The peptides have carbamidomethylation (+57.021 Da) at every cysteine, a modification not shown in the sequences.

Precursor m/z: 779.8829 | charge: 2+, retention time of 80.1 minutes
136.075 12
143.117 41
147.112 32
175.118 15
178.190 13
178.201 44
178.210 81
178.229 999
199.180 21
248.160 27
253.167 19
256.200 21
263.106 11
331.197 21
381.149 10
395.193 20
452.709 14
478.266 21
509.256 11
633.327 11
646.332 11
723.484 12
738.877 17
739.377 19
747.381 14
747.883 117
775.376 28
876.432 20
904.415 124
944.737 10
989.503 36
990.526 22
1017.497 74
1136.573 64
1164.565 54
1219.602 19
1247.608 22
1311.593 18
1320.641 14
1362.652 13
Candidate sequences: {"LRDGGFEEIFM(+15.99)TK": 0.99}
Calculated monoisotopic mass: 1557.7497 Da
Observed mass: 1557.751 Da
What each peak is:
* 147.112 = y1
* 248.160 = y2
* 253.167 = b2-NH3
* 331.197 = y3-CH4SO
* 395.193 = y3
* 452.709 = b8++
* 478.266 = y4-CH4SO
* 509.256 = b9++
* 646.332 = b6
* 747.381 = a7
* 747.883 = p-CH4SO++
* 775.376 = b7
* 904.415 = b8
* 989.503 = a9
* 1017.497 = b9
* 1136.573 = a10
* 1164.565 = b10
* 1247.608 = b11-CH4SO
* 1311.593 = b11

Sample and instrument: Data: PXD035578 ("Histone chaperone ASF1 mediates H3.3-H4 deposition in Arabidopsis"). Material from Arabidopsis thaliana was analysed. Sample conditions: strain: Col-0; method: IP-MS, 140 min gradient, Orbitrap. Digestion was done with trypsin. The peptide ions were fragmented by HCD.